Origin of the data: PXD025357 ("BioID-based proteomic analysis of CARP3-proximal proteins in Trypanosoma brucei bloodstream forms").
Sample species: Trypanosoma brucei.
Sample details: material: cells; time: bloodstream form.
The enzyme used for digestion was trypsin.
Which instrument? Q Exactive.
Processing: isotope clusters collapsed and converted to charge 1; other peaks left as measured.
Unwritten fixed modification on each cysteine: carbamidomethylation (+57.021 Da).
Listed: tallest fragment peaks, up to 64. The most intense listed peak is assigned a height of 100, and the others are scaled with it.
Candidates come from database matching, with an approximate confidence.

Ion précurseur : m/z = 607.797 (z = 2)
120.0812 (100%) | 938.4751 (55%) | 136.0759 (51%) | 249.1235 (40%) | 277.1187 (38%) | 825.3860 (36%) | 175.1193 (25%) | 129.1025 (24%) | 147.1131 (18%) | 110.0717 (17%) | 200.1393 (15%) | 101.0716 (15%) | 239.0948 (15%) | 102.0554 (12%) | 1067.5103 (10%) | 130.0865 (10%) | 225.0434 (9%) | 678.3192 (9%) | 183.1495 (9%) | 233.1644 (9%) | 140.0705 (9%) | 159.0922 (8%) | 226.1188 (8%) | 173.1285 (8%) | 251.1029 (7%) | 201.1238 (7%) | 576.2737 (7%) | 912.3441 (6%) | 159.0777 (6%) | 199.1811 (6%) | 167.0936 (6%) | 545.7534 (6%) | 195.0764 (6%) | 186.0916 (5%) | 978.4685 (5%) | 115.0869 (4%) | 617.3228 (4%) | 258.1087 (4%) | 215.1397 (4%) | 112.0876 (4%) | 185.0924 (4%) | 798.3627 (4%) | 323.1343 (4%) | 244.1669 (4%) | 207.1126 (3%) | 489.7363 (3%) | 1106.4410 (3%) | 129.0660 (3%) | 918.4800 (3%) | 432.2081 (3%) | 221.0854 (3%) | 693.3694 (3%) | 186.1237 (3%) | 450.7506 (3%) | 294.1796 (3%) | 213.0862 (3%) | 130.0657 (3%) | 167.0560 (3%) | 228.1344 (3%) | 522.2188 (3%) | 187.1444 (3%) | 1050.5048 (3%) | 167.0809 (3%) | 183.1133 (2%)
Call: FEIFRPQYD
Conf.: secure
Backbone bonds with an ion: 6 of 8; Taxon: Trypanosoma brucei; Neutral mass: 1213.579 Da
Fragment annotation:
522.2188 y4
678.3192 y5
825.3860 y6
938.4751 y7
1067.5103 y8
277.1187 b2
693.3694 b5
918.4800 b7
249.1235 a2
226.1188 internal PQ
101.0716 immonium Q
102.0554 immonium E
112.0876 immonium R-NH3
120.0812 immonium F
136.0759 immonium Y